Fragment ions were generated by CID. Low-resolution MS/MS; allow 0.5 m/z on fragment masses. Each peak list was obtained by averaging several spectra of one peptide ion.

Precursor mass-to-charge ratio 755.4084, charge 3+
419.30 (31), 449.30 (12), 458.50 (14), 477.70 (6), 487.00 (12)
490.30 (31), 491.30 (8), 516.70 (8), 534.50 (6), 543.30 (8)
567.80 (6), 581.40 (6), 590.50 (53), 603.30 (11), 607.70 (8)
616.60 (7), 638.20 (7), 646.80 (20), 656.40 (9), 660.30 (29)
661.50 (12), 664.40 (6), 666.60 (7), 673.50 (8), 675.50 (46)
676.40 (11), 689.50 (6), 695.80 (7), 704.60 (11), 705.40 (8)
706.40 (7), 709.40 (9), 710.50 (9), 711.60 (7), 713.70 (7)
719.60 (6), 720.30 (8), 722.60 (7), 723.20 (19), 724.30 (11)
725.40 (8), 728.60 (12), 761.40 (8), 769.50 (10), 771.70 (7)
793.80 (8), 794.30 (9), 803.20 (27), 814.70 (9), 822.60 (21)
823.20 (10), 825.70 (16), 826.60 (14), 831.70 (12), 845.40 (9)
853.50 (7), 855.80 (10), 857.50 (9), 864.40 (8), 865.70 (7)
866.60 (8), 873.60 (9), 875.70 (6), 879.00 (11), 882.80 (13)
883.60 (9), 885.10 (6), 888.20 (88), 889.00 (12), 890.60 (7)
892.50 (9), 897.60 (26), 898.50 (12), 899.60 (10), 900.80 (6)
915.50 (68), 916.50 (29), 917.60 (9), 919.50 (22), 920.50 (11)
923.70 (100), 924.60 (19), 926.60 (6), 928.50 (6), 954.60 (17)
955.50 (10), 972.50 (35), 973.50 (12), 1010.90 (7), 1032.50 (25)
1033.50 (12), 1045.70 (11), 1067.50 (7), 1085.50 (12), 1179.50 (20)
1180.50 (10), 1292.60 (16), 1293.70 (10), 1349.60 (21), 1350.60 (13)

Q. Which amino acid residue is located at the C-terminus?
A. Arginine, R.

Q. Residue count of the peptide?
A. 22 residues.

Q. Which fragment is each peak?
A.
419.30 y3 +PFR
490.30 y4 +A
603.30 y5 +I
660.30 y6 +G
761.40 y7 +T
915.50 y9 +PG
972.50 y10 +G
1085.50 y11 +I
543.30 y11²⁺
673.50 y13²⁺ +IM[+15.9949]
919.50 b9
1032.50 b10 +I
1179.50 b11 +M[+15.9949]
590.50 b11²⁺
1292.60 b12 +I
646.80 b12²⁺
1349.60 b13 +G
675.50 b13²⁺
888.20 b18²⁺
923.70 b19²⁺ +A
1045.70 b21²⁺ +PF
581.40 b11-H2O²⁺
793.80 b16-H2O²⁺
491.30 y4 isotope
916.50 y9 isotope
920.50 b9 isotope
973.50 y10 isotope
1033.50 b10 isotope
1180.50 b11 isotope
1293.70 b12 isotope
1350.60 b13 isotope

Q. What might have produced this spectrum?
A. LPANPETPVIM[+15.9949]IGPGTGIAPFR, firm

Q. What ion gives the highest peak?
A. m/z 923.70 is due to b19²⁺, that is, the first 19 residues (LPANPETPVIMIGPGTGIA), charge 2+.

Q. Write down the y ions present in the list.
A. y3, y4, y5, y6, y7, y9, y10, y11 and y13.

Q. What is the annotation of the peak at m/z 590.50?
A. m/z 590.50 is b11²⁺: the first 11 residues (LPANPETPVIM), charge 2+.

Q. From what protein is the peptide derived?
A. Sulfite reductase [NADPH] flavoprotein alpha-component (cysJ, P38038), residues 447 to 468.